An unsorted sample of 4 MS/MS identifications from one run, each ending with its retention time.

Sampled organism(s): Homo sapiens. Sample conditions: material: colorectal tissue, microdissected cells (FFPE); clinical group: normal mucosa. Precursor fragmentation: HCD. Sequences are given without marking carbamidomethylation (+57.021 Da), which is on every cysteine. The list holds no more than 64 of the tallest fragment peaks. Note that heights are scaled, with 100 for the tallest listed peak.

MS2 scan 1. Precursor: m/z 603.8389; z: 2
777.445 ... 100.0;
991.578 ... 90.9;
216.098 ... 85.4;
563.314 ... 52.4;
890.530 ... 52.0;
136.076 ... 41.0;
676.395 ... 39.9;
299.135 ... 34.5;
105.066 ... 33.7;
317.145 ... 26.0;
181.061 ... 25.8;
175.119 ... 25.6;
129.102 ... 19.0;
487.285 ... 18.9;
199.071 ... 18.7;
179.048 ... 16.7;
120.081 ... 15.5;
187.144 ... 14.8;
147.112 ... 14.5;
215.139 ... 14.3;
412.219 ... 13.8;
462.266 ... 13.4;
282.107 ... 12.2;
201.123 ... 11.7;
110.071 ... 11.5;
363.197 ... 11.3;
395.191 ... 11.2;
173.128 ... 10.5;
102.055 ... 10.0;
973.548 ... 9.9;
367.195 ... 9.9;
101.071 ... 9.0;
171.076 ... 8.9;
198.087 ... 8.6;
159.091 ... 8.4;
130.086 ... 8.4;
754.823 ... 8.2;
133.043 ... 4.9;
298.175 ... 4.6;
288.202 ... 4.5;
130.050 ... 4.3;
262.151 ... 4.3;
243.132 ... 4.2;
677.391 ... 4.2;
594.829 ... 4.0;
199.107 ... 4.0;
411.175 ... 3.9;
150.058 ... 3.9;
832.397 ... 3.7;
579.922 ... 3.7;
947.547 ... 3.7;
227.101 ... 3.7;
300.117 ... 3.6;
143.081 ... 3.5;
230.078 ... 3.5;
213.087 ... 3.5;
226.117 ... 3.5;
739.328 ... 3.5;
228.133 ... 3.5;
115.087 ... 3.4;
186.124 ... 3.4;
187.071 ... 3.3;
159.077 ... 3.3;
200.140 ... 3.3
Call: SQTLTLTVTSR, very strong
Annotated peaks:
101.071 → Imm-Q
173.128 → internal TV-CO
175.119 → y1
187.144 → internal TL-CO
198.087 → b2-H2O
199.071 → b2-NH3
201.123 → internal TV
215.139 → internal TL
216.098 → b2
262.151 → y2
299.135 → b3-H2O
300.117 → b3-NH3
317.145 → b3
363.197 → y3
412.219 → b4-H2O
462.266 → y4
487.285 → y9-H2O²⁺
563.314 → y5
594.829 → p-H2O²⁺
676.395 → y6
777.445 → y7
890.530 → y8
991.578 → y9
RT: 93.2 min

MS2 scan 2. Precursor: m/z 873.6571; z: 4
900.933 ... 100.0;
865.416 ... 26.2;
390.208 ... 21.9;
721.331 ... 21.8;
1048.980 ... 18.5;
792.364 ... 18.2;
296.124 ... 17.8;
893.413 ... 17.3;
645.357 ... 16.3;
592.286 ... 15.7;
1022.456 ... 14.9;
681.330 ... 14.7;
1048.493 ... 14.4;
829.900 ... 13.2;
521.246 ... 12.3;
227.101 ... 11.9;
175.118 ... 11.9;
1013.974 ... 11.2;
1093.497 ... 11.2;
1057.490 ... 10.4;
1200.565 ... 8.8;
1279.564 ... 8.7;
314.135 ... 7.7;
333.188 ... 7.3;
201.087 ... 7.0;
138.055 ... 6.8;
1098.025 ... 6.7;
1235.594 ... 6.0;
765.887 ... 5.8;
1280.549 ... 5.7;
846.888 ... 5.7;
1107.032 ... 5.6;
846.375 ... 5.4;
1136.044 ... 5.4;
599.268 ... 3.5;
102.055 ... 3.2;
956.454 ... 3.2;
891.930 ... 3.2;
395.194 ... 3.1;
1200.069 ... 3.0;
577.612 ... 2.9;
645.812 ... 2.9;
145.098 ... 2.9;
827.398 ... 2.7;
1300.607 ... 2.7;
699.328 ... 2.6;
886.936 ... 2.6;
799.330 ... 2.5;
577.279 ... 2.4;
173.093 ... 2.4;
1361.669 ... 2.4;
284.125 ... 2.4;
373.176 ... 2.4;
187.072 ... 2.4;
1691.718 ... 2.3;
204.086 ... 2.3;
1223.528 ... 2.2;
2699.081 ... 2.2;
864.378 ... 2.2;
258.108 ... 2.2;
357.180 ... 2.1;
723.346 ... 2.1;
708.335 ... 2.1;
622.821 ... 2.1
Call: VRGQEEQPTHQAPAEAAPESVGEAETAEAMGSAR, very strong
Annotated peaks:
102.055 → Imm-E
145.098 → internal TA-CO
173.093 → internal TA
175.118 → y1
187.072 → internal GE
201.087 → internal AE
227.101 → internal PE
258.108 → internal QE
296.124 → internal PES-H2O
314.135 → internal PES
333.188 → y3
390.208 → y4
521.246 → y5
577.279 → b16³⁺
577.612 → b16³⁺ 13C
592.286 → y6
599.268 → internal PESVGE
645.812 → b11²⁺
681.330 → b12²⁺
721.331 → y7
792.364 → y8
827.398 → b7
829.900 → b15²⁺
846.375 → y17²⁺
865.416 → b16²⁺
891.930 → b17-H2O²⁺
893.413 → y9
900.933 → b17²⁺
1013.974 → b19²⁺
1022.456 → y10
1048.493 → b20-H2O²⁺
1048.980 → b20-NH3²⁺
1057.490 → b20²⁺
1093.497 → y11
1098.025 → b21-H2O²⁺
1107.032 → b21²⁺
1200.069 → b23²⁺
1235.594 → b24²⁺
1279.564 → y13
RT: 100.7 min

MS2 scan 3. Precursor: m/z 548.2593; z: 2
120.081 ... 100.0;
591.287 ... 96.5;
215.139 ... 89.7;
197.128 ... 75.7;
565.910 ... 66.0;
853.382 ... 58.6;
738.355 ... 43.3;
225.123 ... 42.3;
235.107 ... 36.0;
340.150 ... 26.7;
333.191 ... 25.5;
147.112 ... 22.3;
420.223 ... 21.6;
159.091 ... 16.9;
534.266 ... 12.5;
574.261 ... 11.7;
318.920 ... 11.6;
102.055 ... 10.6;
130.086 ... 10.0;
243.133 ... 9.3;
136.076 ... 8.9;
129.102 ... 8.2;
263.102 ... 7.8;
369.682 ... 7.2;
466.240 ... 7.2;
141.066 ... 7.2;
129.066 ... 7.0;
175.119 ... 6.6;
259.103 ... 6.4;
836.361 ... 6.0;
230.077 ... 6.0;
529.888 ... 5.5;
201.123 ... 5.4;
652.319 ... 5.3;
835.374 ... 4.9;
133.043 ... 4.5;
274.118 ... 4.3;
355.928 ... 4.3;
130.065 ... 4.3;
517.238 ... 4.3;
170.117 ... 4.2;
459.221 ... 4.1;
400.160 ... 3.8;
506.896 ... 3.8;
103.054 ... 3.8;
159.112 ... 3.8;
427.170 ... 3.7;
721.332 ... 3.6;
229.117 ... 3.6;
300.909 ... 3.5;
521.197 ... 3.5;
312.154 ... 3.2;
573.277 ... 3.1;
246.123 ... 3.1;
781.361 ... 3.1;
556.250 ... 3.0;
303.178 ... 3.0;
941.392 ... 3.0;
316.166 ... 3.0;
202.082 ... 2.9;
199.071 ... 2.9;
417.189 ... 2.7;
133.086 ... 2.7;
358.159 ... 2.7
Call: ELDFGNSWK, very strong
Annotated peaks:
102.055 → a1
120.081 → Imm-F
129.102 → y1-H2O
130.086 → y1-NH3
147.112 → y1
159.091 → Imm-W
201.123 → internal LD-CO
202.082 → internal NS
215.139 → a2
225.123 → b2-H2O
229.117 → internal LD
235.107 → internal DF-CO
243.133 → b2
246.123 → internal SW-CO
259.103 → internal GNS
263.102 → internal DF
274.118 → internal SW
316.166 → y2-NH3
333.191 → y2
340.150 → b3-H2O
358.159 → b3
369.682 → y6²⁺
420.223 → y3
517.238 → y4-NH3
534.266 → y4
573.277 → y5-H2O
574.261 → y5-NH3
591.287 → y5
721.332 → y6-NH3
738.355 → y6
835.374 → y7-H2O
836.361 → y7-NH3
853.382 → y7
RT: 120.1 min

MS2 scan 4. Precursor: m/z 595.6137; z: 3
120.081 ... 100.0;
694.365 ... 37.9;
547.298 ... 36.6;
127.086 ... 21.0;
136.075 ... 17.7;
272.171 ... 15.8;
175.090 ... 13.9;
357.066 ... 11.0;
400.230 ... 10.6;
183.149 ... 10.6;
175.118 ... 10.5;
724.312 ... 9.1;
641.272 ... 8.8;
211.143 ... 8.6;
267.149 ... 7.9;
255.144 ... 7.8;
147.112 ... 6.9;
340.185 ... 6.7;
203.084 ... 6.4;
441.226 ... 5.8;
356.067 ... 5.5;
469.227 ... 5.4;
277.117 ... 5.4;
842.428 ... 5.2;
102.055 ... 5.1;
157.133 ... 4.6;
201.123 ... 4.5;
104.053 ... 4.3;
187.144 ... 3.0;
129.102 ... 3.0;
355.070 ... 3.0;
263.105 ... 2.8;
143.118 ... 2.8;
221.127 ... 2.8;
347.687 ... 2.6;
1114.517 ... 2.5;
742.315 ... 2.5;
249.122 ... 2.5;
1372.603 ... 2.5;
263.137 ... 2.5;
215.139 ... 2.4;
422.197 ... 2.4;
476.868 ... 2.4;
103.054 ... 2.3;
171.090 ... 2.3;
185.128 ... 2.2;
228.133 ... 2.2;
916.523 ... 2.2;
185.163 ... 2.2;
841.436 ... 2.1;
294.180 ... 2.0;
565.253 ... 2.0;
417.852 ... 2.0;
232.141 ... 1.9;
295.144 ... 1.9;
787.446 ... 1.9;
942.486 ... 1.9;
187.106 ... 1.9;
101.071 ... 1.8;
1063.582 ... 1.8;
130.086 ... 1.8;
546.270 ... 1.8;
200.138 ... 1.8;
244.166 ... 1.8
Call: AMPLEEGDTFFFQPR, very strong
Annotated peaks:
101.071 → Imm-Q
102.055 → Imm-E
104.053 → Imm-M
120.081 → Imm-F
175.090 → a2
175.118 → y1
183.149 → internal PL-CO
203.084 → b2
211.143 → internal PL
221.127 → internal TF-CO
249.122 → internal TF
255.144 → y2-NH3
267.149 → internal FF-CO
272.171 → y2
295.144 → internal FF
340.185 → internal PLE
347.687 → y5²⁺
400.230 → y3
469.227 → internal PLEE
547.298 → y4
641.272 → internal PLEEGD
694.365 → y5
841.436 → y6
942.486 → y7
1372.603 → y11
RT: 190.0 min